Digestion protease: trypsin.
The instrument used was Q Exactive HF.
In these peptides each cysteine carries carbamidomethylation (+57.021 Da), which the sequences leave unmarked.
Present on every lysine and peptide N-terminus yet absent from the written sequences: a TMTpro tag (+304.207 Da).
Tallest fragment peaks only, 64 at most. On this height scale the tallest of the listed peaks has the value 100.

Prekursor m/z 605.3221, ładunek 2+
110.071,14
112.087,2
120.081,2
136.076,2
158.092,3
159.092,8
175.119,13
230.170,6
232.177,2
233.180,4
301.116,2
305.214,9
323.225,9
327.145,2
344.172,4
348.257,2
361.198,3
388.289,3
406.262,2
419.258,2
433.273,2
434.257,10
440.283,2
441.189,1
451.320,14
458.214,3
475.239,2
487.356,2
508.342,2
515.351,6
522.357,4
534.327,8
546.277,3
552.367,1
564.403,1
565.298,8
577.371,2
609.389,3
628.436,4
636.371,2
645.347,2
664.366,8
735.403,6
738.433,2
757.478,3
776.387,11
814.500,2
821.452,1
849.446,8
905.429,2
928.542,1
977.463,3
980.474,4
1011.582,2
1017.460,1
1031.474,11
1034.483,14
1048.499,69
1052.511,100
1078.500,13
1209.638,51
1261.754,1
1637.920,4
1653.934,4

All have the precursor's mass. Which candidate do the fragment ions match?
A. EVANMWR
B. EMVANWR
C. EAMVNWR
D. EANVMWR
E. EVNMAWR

EMVANWR, option B. Ion types: b and y; matched: 5 for A, 11 for B, 7 for C, 5 for D and 5 for E.

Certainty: very high, 99%
Ion assignments:
112.087  imm. R-NH3
158.092  y1-NH3
159.092  imm. W
175.119  y1
305.214  whole tag
344.172  y2-NH3
361.198  y2
406.262  a1
434.257  b1
458.214  y3-NH3
475.239  y3
546.277  y4
565.298  b2
636.371  a3
645.347  y5
664.366  b3
735.403  b4
776.387  y6
821.452  a5
849.446  b5
1209.638  p